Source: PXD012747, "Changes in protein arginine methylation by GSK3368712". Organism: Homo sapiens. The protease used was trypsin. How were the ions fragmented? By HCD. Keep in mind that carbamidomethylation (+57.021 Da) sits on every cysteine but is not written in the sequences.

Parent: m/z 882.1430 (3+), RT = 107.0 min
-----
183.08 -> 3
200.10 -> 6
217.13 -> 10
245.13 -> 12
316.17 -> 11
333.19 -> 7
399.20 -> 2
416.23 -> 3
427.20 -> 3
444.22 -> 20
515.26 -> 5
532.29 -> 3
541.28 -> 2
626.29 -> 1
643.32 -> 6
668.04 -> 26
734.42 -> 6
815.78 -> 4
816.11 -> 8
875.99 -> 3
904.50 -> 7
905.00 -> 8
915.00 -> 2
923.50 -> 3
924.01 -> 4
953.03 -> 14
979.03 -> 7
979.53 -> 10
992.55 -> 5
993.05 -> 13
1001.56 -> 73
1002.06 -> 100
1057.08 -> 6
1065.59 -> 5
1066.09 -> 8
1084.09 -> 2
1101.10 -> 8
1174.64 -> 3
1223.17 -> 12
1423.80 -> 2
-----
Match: AQPFAQPPGPWPLSSPGPR[Dimethyl]LVFNR
Chance of being right: 30%
Neutral mass: 2643.407 Da
Identified fragments: y(18) 2+ isotope = 1002.06, y(18) 2+ = 1001.56, b(4) = 444.22, y(17) 2+ = 953.03, y(18)-NH3 2+ = 993.05, int PF = 245.13, y(22) 2+ = 1223.17, int PFA = 316.17, int PF-CO = 217.13, y(20) 2+ = 1101.10, y(16) 2+ isotope = 905.00, y(19) 2+ isotope = 1066.09, y(22) 3+ isotope = 816.11, y(16) 2+ = 904.50, y(19)-NH3 2+ = 1057.08, b(2) = 200.10, y(13) 2+ = 734.42, b(6) = 643.32, b(5) = 515.26, y(19) 2+ = 1065.59, y(18)-H2O 2+ = 992.55, y(22) 3+ = 815.78, a(4) = 416.23, y(15) 2+ = 875.99, b(4)-NH3 = 427.20, y(21) 2+ = 1174.64, b(2)-NH3 = 183.08, int PFAQP = 541.28, b(6)-NH3 = 626.29